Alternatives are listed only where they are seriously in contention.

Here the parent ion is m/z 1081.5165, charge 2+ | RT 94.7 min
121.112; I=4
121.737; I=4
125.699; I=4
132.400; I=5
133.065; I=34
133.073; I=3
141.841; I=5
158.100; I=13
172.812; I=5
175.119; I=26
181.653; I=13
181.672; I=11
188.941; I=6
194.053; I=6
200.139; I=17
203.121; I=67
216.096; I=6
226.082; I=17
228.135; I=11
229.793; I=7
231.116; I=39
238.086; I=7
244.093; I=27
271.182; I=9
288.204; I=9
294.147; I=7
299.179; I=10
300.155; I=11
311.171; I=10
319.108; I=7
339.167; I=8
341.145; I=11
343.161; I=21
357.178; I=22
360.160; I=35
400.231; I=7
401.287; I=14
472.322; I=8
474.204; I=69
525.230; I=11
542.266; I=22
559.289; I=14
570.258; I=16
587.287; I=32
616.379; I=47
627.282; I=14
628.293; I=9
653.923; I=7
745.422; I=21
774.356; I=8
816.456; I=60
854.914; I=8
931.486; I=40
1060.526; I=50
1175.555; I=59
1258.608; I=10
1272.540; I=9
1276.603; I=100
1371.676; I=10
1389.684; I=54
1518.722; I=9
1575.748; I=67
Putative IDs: {"MVENIGELTDEDAEGSALLR": "firm"}
Molecular formula: C89H148N24O36S | Theoretical neutral mass: 2161.0209 Da | Precursor error: -1.1 ppm | Bonds covered: 17 of 19 | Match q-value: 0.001 | Protein match: ESX-1 secretion-associated protein EspH (espH, O69732) | Precursor neutral mass: 2161.018 Da | Specificity: one end was not made by the enzyme
Marked peaks: y1 (175.12); y2 (288.20); y3 (401.29); y4 (472.32); y6 (616.38); y7 (745.42); y8 (816.46); y9 (931.49); y10 (1060.53); y11 (1175.56); y12 (1276.60); y13 (1389.68); y14 (1518.72); y15 (1575.75); b2 (231.12); b3 (360.16); b4 (474.20); b5 (587.29); y13-H2O (1371.68); b5-NH3 (570.26); b6-NH3 (627.28); a2 (203.12); a5 (559.29); int(NI-CO) (200.14); int(GSA) (216.10); int(EN-H2O) (226.08); int(NI) (228.14); int(EN) (244.09); int(IGE) (300.16); int(ENI-H2O) (339.17); int(VEN) (343.16); int(ENI) (357.18)

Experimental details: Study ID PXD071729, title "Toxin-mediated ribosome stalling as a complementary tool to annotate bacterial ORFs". The analysed material came from Mycobacterium tuberculosis H37Rv. Enzyme used for proteolysis: trypsin. For these measurements the instrument was Orbitrap Eclipse.